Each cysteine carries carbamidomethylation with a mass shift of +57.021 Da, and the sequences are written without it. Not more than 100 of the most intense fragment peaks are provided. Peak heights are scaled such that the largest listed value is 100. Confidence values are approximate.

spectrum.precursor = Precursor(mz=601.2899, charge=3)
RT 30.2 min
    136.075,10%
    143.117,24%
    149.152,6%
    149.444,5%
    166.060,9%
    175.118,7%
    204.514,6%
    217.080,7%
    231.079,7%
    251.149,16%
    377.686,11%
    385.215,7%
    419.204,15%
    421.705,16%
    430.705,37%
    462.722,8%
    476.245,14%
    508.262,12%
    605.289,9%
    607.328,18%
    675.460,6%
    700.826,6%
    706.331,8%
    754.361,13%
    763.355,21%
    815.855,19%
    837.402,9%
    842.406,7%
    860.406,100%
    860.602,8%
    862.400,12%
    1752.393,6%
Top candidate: IHWAVM(+15.99)TSPGTEEATR
Reliability: firm, 99%
Mods: oxidation on M6
Calculated monoisotopic mass: 1800.8465 Da
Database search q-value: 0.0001
Measured neutral mass: 1800.848 Da
Residues the ladder does not order: I1-H2, W3-A4, T7-S8, E13-T15
Peaks accounted for:
  175.118 y1
  476.245 y4
  605.289 y5
  706.331 y6
  763.355 y7
  860.406 y8
  430.705 y8 2+
  251.149 b2
  508.262 b4
  607.328 b5
  754.361 b6
  377.686 b6 2+
  842.406 y8-H2O
  421.705 y8-H2O 2+
  837.402 b7-H2O
  419.204 b7-H2O 2+
  462.722 b8-H2O 2+

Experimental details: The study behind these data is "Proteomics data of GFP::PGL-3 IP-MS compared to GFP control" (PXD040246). Taxonomy: Caenorhabditis elegans. Experimental condition: material: embryos; treatment: heat stress (26 °C); extract: GFP-Trap immunoprecipitation. Enzyme used for proteolysis: trypsin. Setup: Orbitrap Exploris 480, HCD.